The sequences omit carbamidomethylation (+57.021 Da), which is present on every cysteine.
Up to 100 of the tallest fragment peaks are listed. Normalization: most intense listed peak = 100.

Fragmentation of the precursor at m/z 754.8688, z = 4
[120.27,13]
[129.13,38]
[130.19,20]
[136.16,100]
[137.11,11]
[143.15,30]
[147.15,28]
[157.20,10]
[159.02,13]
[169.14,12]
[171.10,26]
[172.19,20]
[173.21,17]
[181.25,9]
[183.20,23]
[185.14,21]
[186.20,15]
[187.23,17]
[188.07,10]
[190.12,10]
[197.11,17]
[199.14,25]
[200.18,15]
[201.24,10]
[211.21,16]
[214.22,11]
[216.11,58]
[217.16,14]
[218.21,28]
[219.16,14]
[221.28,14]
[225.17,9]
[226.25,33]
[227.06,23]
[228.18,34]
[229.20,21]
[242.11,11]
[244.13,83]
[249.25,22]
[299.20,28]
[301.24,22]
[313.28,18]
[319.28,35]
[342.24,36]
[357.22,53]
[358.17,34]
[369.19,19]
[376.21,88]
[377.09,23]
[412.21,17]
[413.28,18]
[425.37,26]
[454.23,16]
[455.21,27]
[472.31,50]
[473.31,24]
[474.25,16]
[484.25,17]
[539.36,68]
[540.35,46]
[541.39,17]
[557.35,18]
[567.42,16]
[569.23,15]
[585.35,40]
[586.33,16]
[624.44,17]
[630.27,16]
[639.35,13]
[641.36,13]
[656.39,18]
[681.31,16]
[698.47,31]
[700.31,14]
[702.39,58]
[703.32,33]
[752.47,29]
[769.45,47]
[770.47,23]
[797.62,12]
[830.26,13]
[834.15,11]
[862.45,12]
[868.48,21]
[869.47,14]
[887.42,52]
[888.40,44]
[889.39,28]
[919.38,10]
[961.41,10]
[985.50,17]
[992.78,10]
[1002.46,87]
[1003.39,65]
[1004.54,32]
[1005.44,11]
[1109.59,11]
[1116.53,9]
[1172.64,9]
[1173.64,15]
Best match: NELDLLAVQLYNTGGENGLDGQYYGTAK
Posterior probability: 99%
Modified residues: none; Matched intensity: 51%; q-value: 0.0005; Residues whose order the peaks leave open: N1-E2, Q9-L10, Y11-N17, G18-L19, G21-Q22
Fragment assignments:
y1-H2O: 129.13
Y immonium: 136.16
y1: 147.15
a2: 216.11
y2: 218.21
b2: 244.13
y3-H2O: 301.24
y3: 319.28
b3: 357.22
y4: 376.21
y4 M+1: 377.09
b4-H2O: 454.23
b4-NH3: 455.21
b4: 472.31
y5: 539.36
a5: 557.35
b5: 585.35
b5 M+1: 586.33
b6: 698.47
y6: 702.39
y6 M+1: 703.32
b7-NH3: 752.47
b7: 769.45
b7 M+1: 770.47
b8: 868.48
y8: 887.42
y9-NH3: 985.50
y9: 1002.46
y9 M+1: 1003.39
b10: 1109.59
y11: 1172.64

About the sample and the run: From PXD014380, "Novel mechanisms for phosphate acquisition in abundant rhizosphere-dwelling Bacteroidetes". The sample was obtained from Flavobacterium sp. 316. Experimental condition: strain: DSM2064 (UW101); treatment: phosphate replete; dose: 1.4 mM KH2PO4; medium: Minimal A medium with glucose. For digestion, trypsin was used. The mass spectrometer used for acquisition was Orbitrap Fusion ETD. Expect fragment mass errors of up to 0.5 m/z.